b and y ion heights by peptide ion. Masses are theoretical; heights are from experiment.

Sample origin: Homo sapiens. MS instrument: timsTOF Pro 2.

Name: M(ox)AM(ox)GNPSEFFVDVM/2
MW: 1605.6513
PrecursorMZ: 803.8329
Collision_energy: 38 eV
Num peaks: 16
249.13 77 y2
364.15 67 y3
366.12 61 b3
463.22 54 y4
537.18 65 b5
610.29 58 y5
634.23 54 b6
721.26 47 b7
850.31 100 b8
997.38 33 b9
1070.49 31 y9
1144.44 34 b10
1243.51 49 b11
1358.54 21 b12
1457.61 21 b13
1459.62 22 y13

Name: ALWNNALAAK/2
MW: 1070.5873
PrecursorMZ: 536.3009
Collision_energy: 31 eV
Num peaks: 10
371.21 19 b3
402.27 51 y4
473.31 32 y5
587.35 58 y6
599.29 53 b5
670.33 37 b6
701.39 100 y7
887.47 12 y8
925.49 42 b9
1000.56 60 y9

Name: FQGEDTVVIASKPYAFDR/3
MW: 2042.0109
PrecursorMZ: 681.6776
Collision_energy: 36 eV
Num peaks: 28
276.13 37 b2
290.15 35 y2
384.69 38 y6²⁺
448.73 37 y7²⁺
492.25 41 y8²⁺
508.25 22 y4
527.77 77 y9²⁺
577.23 22 b5
584.31 37 y10²⁺
671.31 21 y5
678.27 28 b6
683.38 34 y12²⁺
733.90 27 y13²⁺
768.37 82 y6
768.39 54 b14²⁺
777.34 21 b7
791.42 43 y14²⁺
855.94 41 y15²⁺
876.41 16 b8
877.44 25 b16²⁺
884.45 100 y16²⁺
896.46 31 y7
948.48 13 y17²⁺
983.49 17 y8
989.49 21 b9
1054.53 28 y9
1167.62 15 y10
1266.68 19 y11

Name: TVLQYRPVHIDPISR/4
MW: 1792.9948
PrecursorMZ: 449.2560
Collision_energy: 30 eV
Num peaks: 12
419.23 40 y7²⁺
472.29 100 y4
517.29 14 y9²⁺
587.31 66 y5
676.88 30 y11²⁺
700.40 15 y6
740.90 30 y12²⁺
761.43 27 b6
797.45 33 y13²⁺
837.46 31 y7
957.55 21 b8
1033.58 21 y9

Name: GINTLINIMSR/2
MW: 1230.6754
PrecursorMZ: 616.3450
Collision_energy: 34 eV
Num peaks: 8
285.16 100 b3
386.20 75 b4
499.29 72 b5
506.28 45 y4
620.32 70 y5
733.40 54 y6
846.49 20 y7
1061.58 60 y9

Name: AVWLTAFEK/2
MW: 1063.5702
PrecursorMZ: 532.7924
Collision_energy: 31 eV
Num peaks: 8
276.16 20 y2
357.19 23 b3
423.22 27 y3
494.26 38 y4
595.31 71 y5
708.39 100 y6
894.47 97 y7
993.54 2 y8

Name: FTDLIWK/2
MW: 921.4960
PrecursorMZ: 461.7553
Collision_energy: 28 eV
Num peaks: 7
333.19 80 y2
364.15 19 b3
446.28 100 y3
477.23 57 b4
559.36 52 y4
674.39 62 y5
775.43 87 y6

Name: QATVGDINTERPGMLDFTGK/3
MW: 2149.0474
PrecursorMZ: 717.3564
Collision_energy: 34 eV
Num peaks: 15
301.15 43 b3
305.18 61 y3
452.25 30 y4
457.24 43 b5
567.28 39 y5
593.30 23 b11²⁺
676.34 58 y12²⁺
733.36 86 y13²⁺
868.42 52 y8
875.93 100 y16²⁺
925.46 59 y17²⁺
965.48 22 y9
975.98 74 y18²⁺
1011.50 49 y19²⁺
1465.71 27 y13

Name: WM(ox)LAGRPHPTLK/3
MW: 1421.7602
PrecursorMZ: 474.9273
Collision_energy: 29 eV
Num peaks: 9
458.30 74 y4
488.79 81 y9²⁺
518.24 71 b4
545.33 70 y10²⁺
618.85 99 y11²⁺
692.41 100 y6
905.53 43 y8
965.48 46 b8
976.57 56 y9

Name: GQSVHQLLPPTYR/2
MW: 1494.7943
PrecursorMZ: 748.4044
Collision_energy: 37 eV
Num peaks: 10
338.18 35 y2
509.25 29 b5
536.28 30 y4
633.34 100 y5
637.31 43 b6
746.42 43 y6
750.39 28 b7
859.50 30 y7
863.47 25 b8
987.56 27 y8

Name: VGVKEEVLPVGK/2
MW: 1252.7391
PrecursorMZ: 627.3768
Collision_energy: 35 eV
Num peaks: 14
384.26 24 b4
400.26 57 y4
513.30 100 b5
513.34 32 y5
612.41 30 y6
642.35 19 b6
741.41 28 b7
741.45 45 y7
854.50 32 b8
870.49 32 y8
951.55 3 b9
998.59 26 y9
1050.62 28 b10
1107.64 15 b11

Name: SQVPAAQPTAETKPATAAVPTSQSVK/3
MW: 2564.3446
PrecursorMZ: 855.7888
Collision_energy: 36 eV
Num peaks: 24
216.10 100 b2
315.17 22 b3
412.22 31 b4
483.26 41 b5
554.29 36 b6
628.85 56 y13²⁺
682.35 41 b7
692.89 16 y14²⁺
703.87 35 b14²⁺
739.39 41 b15²⁺
746.40 33 y7
807.94 33 y16²⁺
845.47 26 y8
880.45 21 b9
916.51 28 y9
942.51 27 y19²⁺
1006.54 16 y20²⁺
1042.06 27 y21²⁺
1077.57 35 y22²⁺
1088.59 37 y11
1126.10 76 y23²⁺
1175.63 23 y24²⁺
1256.68 31 y13
1406.73 26 b14

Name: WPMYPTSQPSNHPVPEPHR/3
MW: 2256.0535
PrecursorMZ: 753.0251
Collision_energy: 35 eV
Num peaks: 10
409.23 67 y3
415.18 36 b3
484.76 100 y8²⁺
578.24 33 b4
633.82 70 y11²⁺
635.33 75 y5
831.45 27 y7
840.42 74 y15²⁺
863.38 45 b7
1035.99 79 y18²⁺

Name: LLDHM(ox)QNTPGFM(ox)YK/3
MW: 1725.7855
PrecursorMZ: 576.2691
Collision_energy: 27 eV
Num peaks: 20
227.18 47 b2
310.18 42 y2
342.20 37 b3
379.68 54 y6²⁺
430.20 46 y7²⁺
457.21 34 y3
485.23 38 b8²⁺
551.26 54 y9²⁺
604.28 20 y4
626.30 34 b5
661.30 30 y5
750.82 47 y12²⁺
754.36 17 b6
758.35 100 y6
790.85 38 b13²⁺
807.36 54 y13²⁺
859.40 26 y7
868.40 26 b7
969.45 32 b8
973.44 28 y8